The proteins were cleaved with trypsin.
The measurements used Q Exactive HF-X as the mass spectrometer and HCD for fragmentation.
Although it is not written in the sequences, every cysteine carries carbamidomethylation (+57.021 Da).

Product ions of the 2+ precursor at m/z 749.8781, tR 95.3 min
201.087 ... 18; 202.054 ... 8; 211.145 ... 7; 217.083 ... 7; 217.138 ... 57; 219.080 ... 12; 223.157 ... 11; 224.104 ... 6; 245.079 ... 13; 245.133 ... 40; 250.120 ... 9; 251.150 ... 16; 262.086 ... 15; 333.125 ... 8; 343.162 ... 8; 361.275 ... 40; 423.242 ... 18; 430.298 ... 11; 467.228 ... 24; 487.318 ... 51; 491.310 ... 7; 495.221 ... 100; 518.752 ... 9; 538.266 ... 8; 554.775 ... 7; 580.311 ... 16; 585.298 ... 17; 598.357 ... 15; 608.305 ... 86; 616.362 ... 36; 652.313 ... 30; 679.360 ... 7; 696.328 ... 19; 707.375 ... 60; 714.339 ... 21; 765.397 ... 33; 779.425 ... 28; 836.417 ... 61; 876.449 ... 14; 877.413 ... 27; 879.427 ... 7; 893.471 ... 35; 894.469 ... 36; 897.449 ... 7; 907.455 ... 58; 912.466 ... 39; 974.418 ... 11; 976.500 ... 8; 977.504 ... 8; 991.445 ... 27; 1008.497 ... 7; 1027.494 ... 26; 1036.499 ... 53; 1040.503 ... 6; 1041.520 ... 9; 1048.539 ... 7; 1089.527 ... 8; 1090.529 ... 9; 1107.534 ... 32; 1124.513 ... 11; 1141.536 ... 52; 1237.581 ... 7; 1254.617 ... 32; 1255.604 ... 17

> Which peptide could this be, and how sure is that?
MLLNDFLNDQNR[Label:13C(6)] (high, 99%)

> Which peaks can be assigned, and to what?
m/z 423.242: y(3)
m/z 538.266: y(4)
m/z 652.313: y(5)
m/z 765.397: y(6)
m/z 912.466: y(7)
m/z 1027.494: y(8)
m/z 1141.536: y(9)
m/z 1254.617: y(10)
m/z 245.133: b(2)
m/z 1124.513: y(9)-NH3
m/z 217.138: a(2)
m/z 343.162: int(LND)

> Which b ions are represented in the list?
b2.

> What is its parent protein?
Hydroxymethylglutaryl-CoA synthase, cytoplasmic (HMGCS1, Q01581), residues 278 to 289.

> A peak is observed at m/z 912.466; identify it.
m/z 912.466, ion y(7), the last 7 residues (FLNDQNR), charge 1+.